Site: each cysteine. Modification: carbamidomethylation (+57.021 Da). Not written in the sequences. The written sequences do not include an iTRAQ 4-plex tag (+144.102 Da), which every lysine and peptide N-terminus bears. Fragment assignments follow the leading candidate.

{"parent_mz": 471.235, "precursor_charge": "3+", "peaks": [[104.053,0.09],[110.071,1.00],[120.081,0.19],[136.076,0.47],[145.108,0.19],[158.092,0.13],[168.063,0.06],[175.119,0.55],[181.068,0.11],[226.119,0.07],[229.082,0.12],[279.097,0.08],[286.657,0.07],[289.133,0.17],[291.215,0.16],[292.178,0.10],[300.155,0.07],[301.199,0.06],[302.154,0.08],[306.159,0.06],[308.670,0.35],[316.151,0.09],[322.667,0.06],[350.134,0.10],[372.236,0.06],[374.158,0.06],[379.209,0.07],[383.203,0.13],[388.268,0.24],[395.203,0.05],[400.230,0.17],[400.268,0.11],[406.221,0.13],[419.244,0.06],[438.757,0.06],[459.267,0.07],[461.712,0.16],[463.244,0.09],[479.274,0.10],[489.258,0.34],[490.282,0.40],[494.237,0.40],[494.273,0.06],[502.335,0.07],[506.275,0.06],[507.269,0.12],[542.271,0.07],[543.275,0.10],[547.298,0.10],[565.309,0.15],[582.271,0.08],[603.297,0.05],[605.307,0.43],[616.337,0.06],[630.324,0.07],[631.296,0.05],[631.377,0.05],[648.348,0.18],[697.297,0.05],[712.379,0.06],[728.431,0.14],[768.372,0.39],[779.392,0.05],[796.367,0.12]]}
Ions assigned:
mz,ion
175.119,y1 +R
306.159,y2 +M
419.244,y3 +I
490.282,y4 +A
605.307,y5 +D
768.372,y6 +Y
292.178,b1 +F
406.221,b2 +N
507.269,b3 +T
322.667,b4^2 +H
461.712,b6^2 +YD
158.092,y1-NH3
289.133,y2-NH3
489.258,b3-H2O
479.274,a3
279.097,internal YD
300.155,internal DAI
350.134,internal YDA
104.053,imm(M)
110.071,imm(H)
120.081,imm(F)
136.076,imm(Y)
145.108,whole tag
Leading candidate: FNTHYDAIMR, 0.99
PTMs: only the fixed ones
Matched intensity: 56%
Bonds covered: 9 of 9
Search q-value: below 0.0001
From protein: ER degradation-enhancing alpha-mannosidase-like protein 3 (Edem3, Q2HXL6)
Protein positions: 316-325
Order taken from the database: none

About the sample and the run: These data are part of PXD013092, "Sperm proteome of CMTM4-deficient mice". Sample from Mus musculus. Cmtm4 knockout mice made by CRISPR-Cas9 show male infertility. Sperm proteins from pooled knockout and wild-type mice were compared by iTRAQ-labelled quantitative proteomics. Recorded for this sample: material: sperm; itraq mix: Cmtm4 knockout and wild type. Proteins were digested with trypsin. Measurements were performed with Q Exactive as the instrument.